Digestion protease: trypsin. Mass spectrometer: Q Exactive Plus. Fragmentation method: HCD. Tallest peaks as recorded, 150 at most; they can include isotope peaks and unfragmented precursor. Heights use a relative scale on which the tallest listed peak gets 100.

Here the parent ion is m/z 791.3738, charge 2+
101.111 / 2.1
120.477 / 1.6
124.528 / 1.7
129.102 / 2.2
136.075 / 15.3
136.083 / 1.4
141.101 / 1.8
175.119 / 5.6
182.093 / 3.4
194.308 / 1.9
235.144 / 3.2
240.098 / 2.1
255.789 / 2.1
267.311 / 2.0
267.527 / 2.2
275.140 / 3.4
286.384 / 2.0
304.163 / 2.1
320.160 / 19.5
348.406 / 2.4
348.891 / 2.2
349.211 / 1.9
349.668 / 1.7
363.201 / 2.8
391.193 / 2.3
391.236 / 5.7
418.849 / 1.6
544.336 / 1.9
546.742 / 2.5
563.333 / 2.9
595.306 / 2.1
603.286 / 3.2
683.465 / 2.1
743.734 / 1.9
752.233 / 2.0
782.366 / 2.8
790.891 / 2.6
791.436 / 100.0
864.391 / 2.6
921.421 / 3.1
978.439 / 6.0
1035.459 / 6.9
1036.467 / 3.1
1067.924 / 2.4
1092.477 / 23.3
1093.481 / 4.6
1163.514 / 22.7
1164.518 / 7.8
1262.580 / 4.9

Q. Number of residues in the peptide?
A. It contains 18 residues.

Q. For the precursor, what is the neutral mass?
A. 1580.733 Da [(m/z − 1.00728) × 2].

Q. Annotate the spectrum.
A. a2 = 129.102 | Imm-Y = 136.075 | y1 = 175.119 | y2 = 304.163 | b3 = 320.160 | y13^2 = 546.742 | y6 = 603.286 | precursor-18^2 = 782.366 | y9 = 864.391 | y10 = 921.421 | y11 = 978.439 | y12 = 1035.459 | y12 13C = 1036.467 | y13 = 1092.477 | y13 13C = 1093.481 | y14 = 1163.514 | y14 13C = 1164.518 | y15 = 1262.580

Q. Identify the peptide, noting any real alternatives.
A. VGYVAGGGGGGFGGANER
Probability: 99%
Could also be: none found

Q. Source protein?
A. Hyaluronan/mRNA-binding protein domain-containing protein (AXG93_402s1140, A0A176WDL4), residues 171 to 188 (other genes whose proteins hold it: 1).

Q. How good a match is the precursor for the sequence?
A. Computed m/z 791.3739, giving -0.1 ppm error.

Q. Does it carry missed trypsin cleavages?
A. No missed cleavages.